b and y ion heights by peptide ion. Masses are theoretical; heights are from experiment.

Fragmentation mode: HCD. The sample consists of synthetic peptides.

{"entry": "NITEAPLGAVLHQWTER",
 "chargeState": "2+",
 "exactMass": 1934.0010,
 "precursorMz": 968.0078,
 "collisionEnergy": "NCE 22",
 "Mz": [175.12, 228.13, 304.16, 329.18, 405.21, 458.22, 529.26, 591.29, 703.88, 719.35, 739.40, 803.92, 854.44, 856.41, 867.46, 910.99, 966.53, 1068.56, 1079.61, 1139.60, 1196.62, 1216.67, 1309.70, 1344.73, 1406.75, 1477.79, 1606.83, 1707.88, 1760.90],
 "rel_int": [7, 17, 2, 3, 7, 13, 37, 12, 53, 17, 41, 9, 60, 25, 8, 2, 9, 13, 9, 6, 20, 10, 3, 9, 100, 15, 6, 7, 2],
 "ion": ["y1", "b2", "y2", "b3", "y3", "b4", "b5", "y4", "y12++", "y5", "b7", "y14++", "y15++", "y6", "b9", "y16++", "b10", "y8", "b11", "y9", "y10", "b12", "y11", "b13", "y12", "y13", "y14", "y15", "b16"]}

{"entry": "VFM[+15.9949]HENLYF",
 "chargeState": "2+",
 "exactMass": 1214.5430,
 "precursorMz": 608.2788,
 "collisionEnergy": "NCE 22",
 "Mz": [166.09, 247.14, 329.15, 387.67, 442.23, 444.21, 525.74, 660.28, 774.32, 887.41, 969.41, 1050.47, 1116.48],
 "rel_int": [42, 1, 39, 3, 1, 23, 21, 2, 11, 100, 3, 41, 1],
 "ion": ["y1", "b2", "y2", "b6++", "y3", "b7++", "b8++", "b5", "b6", "b7", "y7", "b8", "y8"]}

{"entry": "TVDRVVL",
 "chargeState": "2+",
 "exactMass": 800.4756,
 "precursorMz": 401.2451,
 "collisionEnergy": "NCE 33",
 "Mz": [132.10, 201.12, 231.17, 236.63, 286.16, 472.25, 486.34, 571.32, 601.37, 670.39, 700.44],
 "rel_int": [13, 9, 4, 4, 1, 27, 16, 22, 100, 9, 22],
 "ion": ["y1", "b2", "y2", "b4++", "b5++", "b4", "y4", "b5", "y5", "b6", "y6"]}

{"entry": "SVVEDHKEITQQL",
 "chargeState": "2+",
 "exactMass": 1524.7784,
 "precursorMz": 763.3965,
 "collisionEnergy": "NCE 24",
 "Mz": [132.10, 187.11, 260.16, 286.18, 388.22, 415.22, 489.27, 498.78, 519.27, 530.25, 556.29, 569.79, 602.35, 620.81, 633.82, 667.30, 670.35, 697.85, 719.88, 731.39, 795.40, 859.49, 924.44, 996.55, 1037.53, 1111.57, 1138.57, 1240.62, 1266.63, 1339.69],
 "rel_int": [2, 38, 54, 19, 15, 8, 24, 4, 2, 9, 6, 3, 5, 13, 26, 13, 56, 100, 2, 5, 12, 11, 14, 17, 42, 12, 19, 13, 36, 7],
 "ion": ["y1", "b2", "y2", "b3", "y3", "b4", "y4", "y8++", "b9++", "b5", "y9++", "b10++", "y5", "y10++", "b11++", "b6", "y11++", "b12++", "y12++", "y6", "b7", "y7", "b8", "y8", "b9", "y9", "b10", "y10", "b11", "y11"]}

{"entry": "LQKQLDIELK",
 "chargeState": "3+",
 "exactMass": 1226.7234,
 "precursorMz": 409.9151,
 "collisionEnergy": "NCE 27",
 "Mz": [147.11, 242.15, 260.20, 363.71, 370.24, 389.24, 493.80, 498.30, 502.32, 557.83, 617.35, 726.41, 730.43, 858.49],
 "rel_int": [100, 32, 84, 18, 8, 32, 78, 28, 70, 46, 66, 18, 40, 40],
 "ion": ["y1", "b2", "y2", "b6++", "b3", "y3", "y8++", "b4", "y4", "y9++", "y5", "b6", "y6", "y7"]}

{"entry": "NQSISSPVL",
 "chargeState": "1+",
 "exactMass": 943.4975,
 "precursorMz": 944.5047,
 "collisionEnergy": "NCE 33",
 "Mz": [231.17, 243.11, 328.22, 330.14, 415.26, 443.22, 502.29, 530.26, 617.29],
 "rel_int": [6, 100, 45, 40, 10, 5, 1, 5, 2],
 "ion": ["y2", "b2", "y3", "b3", "y4", "b4", "y5", "b5", "b6"]}

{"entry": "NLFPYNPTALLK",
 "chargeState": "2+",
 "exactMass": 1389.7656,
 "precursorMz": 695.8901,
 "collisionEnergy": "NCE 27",
 "Mz": [147.11, 228.13, 260.20, 375.20, 508.79, 582.33, 642.42, 756.46, 919.52, 1016.58, 1163.65],
 "rel_int": [2, 34, 1, 44, 21, 36, 9, 5, 6, 100, 19],
 "ion": ["y1", "b2", "y2", "b3", "y9++", "y10++", "y6", "y7", "y8", "y9", "y10"]}

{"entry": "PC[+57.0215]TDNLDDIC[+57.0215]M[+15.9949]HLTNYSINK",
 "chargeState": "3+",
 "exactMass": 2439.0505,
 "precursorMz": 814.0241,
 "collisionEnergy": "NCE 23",
 "Mz": [147.11, 258.09, 261.16, 359.14, 374.24, 461.27, 474.17, 588.21, 618.81, 624.34, 698.82, 738.38, 744.78, 755.36, 801.32, 812.88, 816.32, 839.43, 851.85, 870.39, 908.87, 926.93, 931.35, 952.51, 983.95, 990.40, 1033.92, 1041.47, 1090.46, 1091.99, 1147.48, 1172.01],
 "rel_int": [7, 53, 37, 10, 3, 10, 22, 3, 3, 7, 25, 12, 10, 37, 17, 50, 23, 25, 3, 38, 5, 13, 22, 17, 20, 10, 5, 18, 10, 100, 5, 25],
 "ion": ["y1", "b2", "y2", "b3", "y3", "y4", "b4", "b5", "y10++", "y5", "y11++", "y6", "b12++", "y12++", "b13++", "y13++", "b7", "y7", "b14++", "y14++", "b15++", "y15++", "b8", "y8", "y16++", "b16++", "b17++", "y17++", "b18++", "y18++", "b19++", "y19++"]}